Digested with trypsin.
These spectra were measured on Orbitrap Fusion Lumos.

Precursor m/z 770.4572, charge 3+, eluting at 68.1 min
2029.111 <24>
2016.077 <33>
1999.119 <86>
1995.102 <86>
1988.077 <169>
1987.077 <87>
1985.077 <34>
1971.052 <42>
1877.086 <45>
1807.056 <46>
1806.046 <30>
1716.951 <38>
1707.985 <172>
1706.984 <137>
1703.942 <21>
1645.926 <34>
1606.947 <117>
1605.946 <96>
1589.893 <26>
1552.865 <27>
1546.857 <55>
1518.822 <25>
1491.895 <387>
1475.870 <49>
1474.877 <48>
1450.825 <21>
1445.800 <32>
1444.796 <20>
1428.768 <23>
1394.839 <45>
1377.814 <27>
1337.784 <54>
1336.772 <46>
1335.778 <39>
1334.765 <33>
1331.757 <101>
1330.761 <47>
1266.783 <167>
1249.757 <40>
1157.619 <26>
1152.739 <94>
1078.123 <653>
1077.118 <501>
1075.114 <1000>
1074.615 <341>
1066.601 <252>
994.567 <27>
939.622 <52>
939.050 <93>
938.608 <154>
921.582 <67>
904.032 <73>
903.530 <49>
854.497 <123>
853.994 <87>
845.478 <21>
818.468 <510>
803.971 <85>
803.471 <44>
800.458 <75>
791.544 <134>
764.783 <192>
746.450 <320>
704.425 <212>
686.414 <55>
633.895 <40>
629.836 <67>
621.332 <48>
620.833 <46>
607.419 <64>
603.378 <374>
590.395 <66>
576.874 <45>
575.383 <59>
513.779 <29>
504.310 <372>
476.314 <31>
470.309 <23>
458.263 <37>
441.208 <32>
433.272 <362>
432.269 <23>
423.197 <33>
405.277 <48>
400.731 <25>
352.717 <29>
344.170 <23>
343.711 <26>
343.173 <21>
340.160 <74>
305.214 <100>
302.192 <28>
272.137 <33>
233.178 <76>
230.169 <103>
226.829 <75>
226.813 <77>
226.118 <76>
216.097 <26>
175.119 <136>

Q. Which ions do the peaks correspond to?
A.
175.119  y(1) +R
607.419  y(2) +K[+304.2071]
791.544  y(4) +AI
938.608  y(5) +F
1152.739  y(7) +TL
576.874  y(7)²⁺
1266.783  y(8) +N
633.895  y(8)²⁺
1394.839  y(9) +Q
1491.895  y(10) +P
746.450  y(10)²⁺
1605.946  y(11) +N
803.471  y(11)²⁺
1706.984  y(12) +T
853.994  y(12)²⁺
1806.046  y(13) +V
903.530  y(13)²⁺
1877.086  y(14) +A
939.050  y(14)²⁺
433.272  b(1) +[+304.2071]-Q
504.310  b(2) +A
603.378  b(3) +V
704.425  b(4) +T
818.468  b(5) +N
1157.619  b(8) +PQN
1518.822  b(11) +TLF
590.395  y(2)-NH3
921.582  y(5)-NH3
1249.757  y(8)-NH3
1377.814  y(9)-NH3
1474.877  y(10)-NH3
845.478  y(12)-NH3²⁺
686.414  b(4)-H2O
800.458  b(5)-H2O
405.277  a(1)
476.314  a(2)
575.383  a(3)
764.783  prec-NH3³⁺
216.097  int. TN
226.118  int. PQ
340.160  int. NPQ
441.208  int. TNPQ
305.214  cleaved tag
854.497  y(12)²⁺ 13C
904.032  y(13)²⁺ 13C
1475.870  y(10)-NH3 13C
1606.947  y(11) 13C
1707.985  y(12) 13C
1807.056  y(13) 13C

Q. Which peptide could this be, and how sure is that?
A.
#1 [+304.2071]-QAVTNPQNTLFAIK[+304.2071]R - 99%

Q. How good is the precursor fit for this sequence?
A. Calc. m/z 770.4577, error -0.6 ppm.

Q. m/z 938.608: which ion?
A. You are looking at y(5) at m/z 938.608, which corresponds to the last 5 residues (FAIKR), charge 1+.

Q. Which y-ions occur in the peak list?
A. y1, y2, y4, y5, y7, y8, y9, y10, y11, y12, y13 and y14.